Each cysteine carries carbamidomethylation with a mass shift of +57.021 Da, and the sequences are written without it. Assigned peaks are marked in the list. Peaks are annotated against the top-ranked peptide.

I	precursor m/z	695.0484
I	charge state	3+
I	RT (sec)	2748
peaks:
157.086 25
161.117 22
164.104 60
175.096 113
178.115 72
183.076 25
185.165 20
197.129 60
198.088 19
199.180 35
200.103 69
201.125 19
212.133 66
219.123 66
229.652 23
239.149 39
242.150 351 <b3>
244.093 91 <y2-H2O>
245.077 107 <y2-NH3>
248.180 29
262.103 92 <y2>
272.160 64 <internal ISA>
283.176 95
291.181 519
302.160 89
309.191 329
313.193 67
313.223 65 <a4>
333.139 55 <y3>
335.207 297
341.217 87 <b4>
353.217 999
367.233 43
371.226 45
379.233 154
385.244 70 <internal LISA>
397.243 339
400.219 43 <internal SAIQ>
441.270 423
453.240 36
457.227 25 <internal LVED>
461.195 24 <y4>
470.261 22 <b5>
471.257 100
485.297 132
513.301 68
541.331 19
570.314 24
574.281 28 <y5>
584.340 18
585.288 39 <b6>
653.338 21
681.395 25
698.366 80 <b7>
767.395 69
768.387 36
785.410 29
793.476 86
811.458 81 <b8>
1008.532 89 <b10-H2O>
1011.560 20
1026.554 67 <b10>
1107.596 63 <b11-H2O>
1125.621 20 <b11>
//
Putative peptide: GALVEDIINTVLISAIQAQD
P(correct): 0.50
Alternative assignments: GALVEDIINTVLISALQAQD 0.50
Precursor neutral mass: 2082.123 Da

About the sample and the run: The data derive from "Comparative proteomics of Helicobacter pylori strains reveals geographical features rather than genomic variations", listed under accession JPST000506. Experimental condition: organism: Helicobacter pylori. Proteolysis was carried out with trypsin.